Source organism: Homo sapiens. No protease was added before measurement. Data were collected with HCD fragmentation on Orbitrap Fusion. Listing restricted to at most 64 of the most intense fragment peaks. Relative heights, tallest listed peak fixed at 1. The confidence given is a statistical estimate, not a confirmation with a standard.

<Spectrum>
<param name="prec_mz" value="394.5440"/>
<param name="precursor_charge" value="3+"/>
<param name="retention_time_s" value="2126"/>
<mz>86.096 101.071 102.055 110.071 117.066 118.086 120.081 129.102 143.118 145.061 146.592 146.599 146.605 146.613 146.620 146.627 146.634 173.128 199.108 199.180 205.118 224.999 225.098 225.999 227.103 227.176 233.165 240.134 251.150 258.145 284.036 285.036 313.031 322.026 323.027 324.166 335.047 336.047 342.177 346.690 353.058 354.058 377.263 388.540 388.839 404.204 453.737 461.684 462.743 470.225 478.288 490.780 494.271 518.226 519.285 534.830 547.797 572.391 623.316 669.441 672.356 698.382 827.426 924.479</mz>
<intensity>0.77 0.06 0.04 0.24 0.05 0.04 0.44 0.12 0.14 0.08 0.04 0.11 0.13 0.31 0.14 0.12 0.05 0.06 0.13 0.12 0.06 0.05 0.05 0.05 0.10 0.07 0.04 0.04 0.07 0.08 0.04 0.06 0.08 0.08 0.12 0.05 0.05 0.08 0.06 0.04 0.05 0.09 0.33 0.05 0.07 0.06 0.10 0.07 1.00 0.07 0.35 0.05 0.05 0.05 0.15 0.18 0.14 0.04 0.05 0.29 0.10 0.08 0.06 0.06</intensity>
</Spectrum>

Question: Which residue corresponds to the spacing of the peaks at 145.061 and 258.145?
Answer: Observed 113.084, residue mass 113.084, matched to leucine or isoleucine (L/I).

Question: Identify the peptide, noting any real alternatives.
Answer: SGIPEKDLHSV
Assignment confidence: very strong

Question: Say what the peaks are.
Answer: Imm-L/I at 86.096 | Imm-E at 102.055 | Imm-H at 110.071 | a2 at 117.066 | y1 at 118.086 | b2 at 145.061 | y2 at 205.118 | b3-H2O at 240.134 | b3 at 258.145 | y3-H2O at 324.166 | y3 at 342.177 | parent-H2O+++ at 388.540 | y8-H2O++ at 453.737 | y8++ at 462.743 | internal PEKD at 470.225 | internal KDLH at 494.271 | y9++ at 519.285 | y10++ at 547.797 | y6 at 698.382 | y7 at 827.426 | y8 at 924.479